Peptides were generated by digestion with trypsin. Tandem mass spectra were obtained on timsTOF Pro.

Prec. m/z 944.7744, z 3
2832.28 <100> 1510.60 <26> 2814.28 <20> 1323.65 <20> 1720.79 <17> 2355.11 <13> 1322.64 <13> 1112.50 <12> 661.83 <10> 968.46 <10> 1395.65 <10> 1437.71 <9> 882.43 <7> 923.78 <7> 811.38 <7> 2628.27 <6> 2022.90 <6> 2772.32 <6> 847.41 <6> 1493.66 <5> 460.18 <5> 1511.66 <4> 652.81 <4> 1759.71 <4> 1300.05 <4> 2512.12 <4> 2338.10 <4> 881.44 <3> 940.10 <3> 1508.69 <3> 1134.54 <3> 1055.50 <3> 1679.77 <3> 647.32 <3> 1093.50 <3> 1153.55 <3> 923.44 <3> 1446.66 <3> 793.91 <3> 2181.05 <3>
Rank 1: GM[Oxidation]SSVSSVRM[Oxidation]VGNADPIGSSAYNDALSK
Est. probability: 90%
Modified residues: oxidation on M2 and oxidation on M10; Theoretical neutral mass: 2831.3066 Da; Backbone bonds with an ion: 14 of 27; Neutral mass: 2831.301 Da
What each peak is:
prec	2832.28
y13 13C	1323.65
b17	1720.79
y23	2355.11
y13	1322.64
y11	1112.50
y13 2+	661.83
y9	968.46
b14	1395.65
y14	1437.71
y26	2628.27
b21	2022.90
b15-NH3	1493.66
b5-H2O	460.18
y13-H2O 2+	652.81
y23-NH3	2338.10
y8	881.44
y15	1508.69
y22 2+	1134.54
y10	1055.50
y17	1679.77
y6	647.32
b22 2+	1093.50
b11	1153.55
prec-CH4SO 3+	923.44
b15-CH4SO	1446.66
y21	2181.05